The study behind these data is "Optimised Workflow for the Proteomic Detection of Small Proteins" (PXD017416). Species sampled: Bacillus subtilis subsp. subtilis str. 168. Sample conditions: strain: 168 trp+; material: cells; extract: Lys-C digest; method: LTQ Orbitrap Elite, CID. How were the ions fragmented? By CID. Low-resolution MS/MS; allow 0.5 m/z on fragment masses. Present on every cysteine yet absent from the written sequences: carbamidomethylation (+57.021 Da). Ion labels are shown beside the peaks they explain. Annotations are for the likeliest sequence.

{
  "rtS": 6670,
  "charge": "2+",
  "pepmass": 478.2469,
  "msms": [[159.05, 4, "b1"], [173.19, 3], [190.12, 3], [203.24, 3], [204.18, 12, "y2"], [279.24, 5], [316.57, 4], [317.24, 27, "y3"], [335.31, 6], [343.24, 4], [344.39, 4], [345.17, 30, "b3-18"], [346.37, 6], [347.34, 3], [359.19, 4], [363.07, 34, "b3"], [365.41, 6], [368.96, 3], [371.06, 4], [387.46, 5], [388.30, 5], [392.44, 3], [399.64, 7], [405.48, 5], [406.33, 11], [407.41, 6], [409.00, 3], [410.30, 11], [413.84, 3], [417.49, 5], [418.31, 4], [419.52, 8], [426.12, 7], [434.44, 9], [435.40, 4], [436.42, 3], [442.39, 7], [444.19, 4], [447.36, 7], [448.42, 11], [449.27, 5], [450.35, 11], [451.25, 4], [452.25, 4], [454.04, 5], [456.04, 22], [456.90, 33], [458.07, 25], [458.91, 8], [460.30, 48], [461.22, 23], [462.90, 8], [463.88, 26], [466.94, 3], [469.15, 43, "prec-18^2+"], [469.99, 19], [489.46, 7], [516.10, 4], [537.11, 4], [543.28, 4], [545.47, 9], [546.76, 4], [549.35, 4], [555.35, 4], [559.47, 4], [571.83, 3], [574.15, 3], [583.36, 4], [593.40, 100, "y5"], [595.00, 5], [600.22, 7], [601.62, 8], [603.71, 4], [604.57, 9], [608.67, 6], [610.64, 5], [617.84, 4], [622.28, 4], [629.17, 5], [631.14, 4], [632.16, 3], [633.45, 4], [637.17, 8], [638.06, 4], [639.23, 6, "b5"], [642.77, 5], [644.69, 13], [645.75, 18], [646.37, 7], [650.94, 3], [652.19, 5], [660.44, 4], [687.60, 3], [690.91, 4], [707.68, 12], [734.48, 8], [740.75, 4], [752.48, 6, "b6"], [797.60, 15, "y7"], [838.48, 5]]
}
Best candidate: [+43.0058]-DGFLYLGK
Match confidence: 0.70
Competing matches: none of these, probability 0.30